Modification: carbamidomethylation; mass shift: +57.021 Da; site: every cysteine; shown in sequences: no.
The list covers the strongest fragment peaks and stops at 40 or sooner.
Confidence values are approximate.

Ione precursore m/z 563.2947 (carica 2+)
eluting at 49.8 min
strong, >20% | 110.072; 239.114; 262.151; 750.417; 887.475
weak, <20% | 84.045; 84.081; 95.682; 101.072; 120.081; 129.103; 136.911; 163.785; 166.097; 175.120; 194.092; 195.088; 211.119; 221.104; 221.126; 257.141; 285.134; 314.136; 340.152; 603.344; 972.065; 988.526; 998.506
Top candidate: HTHFVLESR (99%)
Molecular formula: C50H76N16O14; Calculated monoisotopic mass: 1124.5727 Da; Precursor error: +1.9 ppm; Intensity explained: 75%; Bond coverage: 6 of 8; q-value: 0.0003; Neutral mass: 1124.575 Da
Annotated peaks: 110.07 is imm H | 239.11 is b_2 | 262.15 is y_2 | 887.48 is y_7 | 750.42 is y_6 | 211.12 is a_2 | 603.34 is y_5 | 221.10 is b_2-H2O | 175.12 is y_1 | 988.53 is y_8 | 285.13 is internal HF | 84.05 is imm E-H2O | 120.08 is imm F | 257.14 is internal HF-CO

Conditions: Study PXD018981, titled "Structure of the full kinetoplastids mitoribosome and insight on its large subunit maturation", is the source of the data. Organisms in this study: Leishmania tarentolae and Trypanosoma cruzi cruzi. The proteins were cleaved with trypsin. The data come from Q Exactive.